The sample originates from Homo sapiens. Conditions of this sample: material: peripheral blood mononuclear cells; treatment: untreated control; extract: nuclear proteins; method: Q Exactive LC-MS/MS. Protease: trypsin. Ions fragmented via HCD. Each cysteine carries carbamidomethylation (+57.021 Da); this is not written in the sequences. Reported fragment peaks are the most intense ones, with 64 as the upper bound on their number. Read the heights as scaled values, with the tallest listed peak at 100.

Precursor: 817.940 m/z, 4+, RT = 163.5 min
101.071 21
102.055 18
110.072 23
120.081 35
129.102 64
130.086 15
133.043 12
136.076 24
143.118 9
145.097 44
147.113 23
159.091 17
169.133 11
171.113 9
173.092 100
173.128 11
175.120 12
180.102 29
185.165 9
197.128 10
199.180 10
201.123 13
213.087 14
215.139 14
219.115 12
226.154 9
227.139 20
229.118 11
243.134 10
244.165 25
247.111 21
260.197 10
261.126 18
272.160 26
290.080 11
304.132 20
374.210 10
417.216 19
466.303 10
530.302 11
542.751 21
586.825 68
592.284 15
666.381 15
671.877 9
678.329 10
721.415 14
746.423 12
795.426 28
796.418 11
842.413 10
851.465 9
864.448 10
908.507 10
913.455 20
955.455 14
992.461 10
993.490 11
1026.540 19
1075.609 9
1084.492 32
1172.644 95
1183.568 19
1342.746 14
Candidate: TAVPPKTIEECEVILM[Oxidation]VGLPGSGKTQWALK - 90%
PTMs: oxidation on M16; Elemental formula: C146H242N36O44S2; Calculated monoisotopic mass: 3267.7247 Da; Explained intensity: 52%; Bond coverage: 10 of 29; Source protein: Heterogeneous nuclear ribonucleoprotein U-like protein 2 (HNRNPUL2, Q1KMD3); Neutral mass: 3267.731 Da; Order not fixed by the main ion series: T1-A2, P4-E12, V13-I14, L15-M16, G18-L19, P20-K24, T25-A28
Explained peaks: imm. Q = 101.071 | imm. E = 102.055 | y1-H2O = 129.102 | y1-NH3 = 130.086 | imm. C(cam) = 133.043 | a2 = 145.097 | y1 = 147.113 | imm. W = 159.091 | b2 = 173.092 | a3 = 244.165 | y2 = 260.197 | b3 = 272.160 | internal-M[Oxidation]VG = 304.132 | internal-ILM[Oxidation] = 374.210 | internal-LM[Oxidation]VG = 417.216 | y11++ = 586.825 | internal-PPKTIE = 666.381 | y13++ = 671.877 | b12++ = 678.329 | y14++ = 721.415 | y6 = 746.423 | y16++ = 851.465 | y11 = 1172.644 | y13 = 1342.746